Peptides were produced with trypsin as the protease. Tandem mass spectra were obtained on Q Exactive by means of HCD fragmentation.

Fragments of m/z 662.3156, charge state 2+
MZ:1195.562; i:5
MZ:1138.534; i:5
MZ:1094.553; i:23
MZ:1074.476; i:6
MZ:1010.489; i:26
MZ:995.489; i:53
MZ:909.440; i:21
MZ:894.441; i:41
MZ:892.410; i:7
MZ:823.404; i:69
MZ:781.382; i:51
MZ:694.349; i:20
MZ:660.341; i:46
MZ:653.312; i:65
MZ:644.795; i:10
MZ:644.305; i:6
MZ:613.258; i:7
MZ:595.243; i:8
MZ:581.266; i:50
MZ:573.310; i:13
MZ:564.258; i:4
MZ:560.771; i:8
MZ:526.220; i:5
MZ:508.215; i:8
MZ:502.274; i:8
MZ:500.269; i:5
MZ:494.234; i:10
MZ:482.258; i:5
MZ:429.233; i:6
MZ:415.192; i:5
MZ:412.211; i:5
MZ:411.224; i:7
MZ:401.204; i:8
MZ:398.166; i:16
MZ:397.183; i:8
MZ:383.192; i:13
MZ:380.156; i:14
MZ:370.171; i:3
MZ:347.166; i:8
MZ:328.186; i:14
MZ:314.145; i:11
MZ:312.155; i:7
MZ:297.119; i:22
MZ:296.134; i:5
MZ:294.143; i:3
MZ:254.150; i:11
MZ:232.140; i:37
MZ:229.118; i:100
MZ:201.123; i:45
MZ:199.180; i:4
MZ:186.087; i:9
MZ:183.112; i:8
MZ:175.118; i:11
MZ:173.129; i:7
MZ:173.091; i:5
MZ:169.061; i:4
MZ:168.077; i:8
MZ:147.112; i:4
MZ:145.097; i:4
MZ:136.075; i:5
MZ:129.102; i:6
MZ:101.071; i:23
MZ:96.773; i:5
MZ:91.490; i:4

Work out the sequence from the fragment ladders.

The precursor sits at m/z 662.3156 with charge 2+, so the neutral mass is 1322.617 Da.

y fragments, read from the C-terminus, starting with one water and one proton (19.018):
y1 175.118: +156.100 = R
y2 232.140: +57.022 = G
y3 347.166: +115.026 = D
y4 494.234: +147.068 = F
y5 581.266: +87.032 = S
y6 694.349: +113.083 = L/I
y7 781.382: +87.033 = S
y8 909.440: +128.058 = Q
y9 1010.489: +101.049 = T
y11 1195.562: +185.073 = a gap that may be A + N, or G + Q (this step gives no order)
Gap from the last y ion to MH+: 128.06 = Q

With a proton (1.007) as the starting point, the b ladder from the N-terminus reads:
b2 186.087: +185.080 = a gap that may be A + N, or G + Q (this step gives no order)
b3 314.145: +128.058 = Q
b4 415.192: +101.047 = T

Across the two ladders, b 186.087 to the complement of y 1195.562: 57.02 = G

The assignment is QGQTQSISFDGR, and calculation gives its mass as 1322.621 Da. These steps cannot tell L from I.

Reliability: confident, 99%
Annotation: 175.118 y1 +R, 232.140 y2 +G, 347.166 y3 +D, 494.234 y4 +F, 581.266 y5 +S, 694.349 y6 +I, 781.382 y7 +S, 909.440 y8 +Q, 1010.489 y9 +T, 1195.562 y11 +GQ, 186.087 b2 +QG, 314.145 b3 +Q, 415.192 b4 +T, 892.410 y8-NH3, 560.771 y10-H2O++, 168.077 b2-H2O, 169.061 b2-NH3, 296.134 b3-H2O, 297.119 b3-NH3, 397.183 b4-H2O, 398.166 b4-NH3, 526.220 b5-NH3, 613.258 b6-NH3, 1074.476 b10-H2O, 101.071 a1, 653.312 parent-H2O++, 173.129 internal SI-CO, 183.112 internal SI-H2O, 201.123 internal SI
Another precursor seems to contribute: VEVTAYSANNVR [z=2] - 229.118 b2, 328.186 b3, 429.233 b4, 500.269 b5, 502.274 y4, 573.310 y5, 660.341 y6, 823.404 y7, 894.441 y8, 995.489 y9, 1094.553 y10